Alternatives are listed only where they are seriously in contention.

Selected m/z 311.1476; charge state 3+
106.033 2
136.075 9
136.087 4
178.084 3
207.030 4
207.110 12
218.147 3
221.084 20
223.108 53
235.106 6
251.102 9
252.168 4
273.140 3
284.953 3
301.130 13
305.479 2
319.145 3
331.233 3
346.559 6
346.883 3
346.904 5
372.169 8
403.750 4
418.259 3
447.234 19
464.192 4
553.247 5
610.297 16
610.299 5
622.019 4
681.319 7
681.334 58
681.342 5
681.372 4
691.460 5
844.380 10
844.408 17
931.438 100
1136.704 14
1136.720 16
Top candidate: SYAYHYK
Certainty: 95%
Could also be: n/a
Precursor error: -2.8 ppm; Bonds covered: 3 of 6; Measured neutral mass: 930.421 Da
Interpreted peaks:
136.08 Y immonium
223.11 a2
251.10 b2
372.17 internal-AYH
447.23 y3
464.19 internal-YHY
610.30 y4
681.33 y5

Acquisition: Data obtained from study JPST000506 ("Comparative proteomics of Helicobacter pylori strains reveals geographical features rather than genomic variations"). Recorded for this sample: organism: Helicobacter pylori. For digestion, trypsin was used.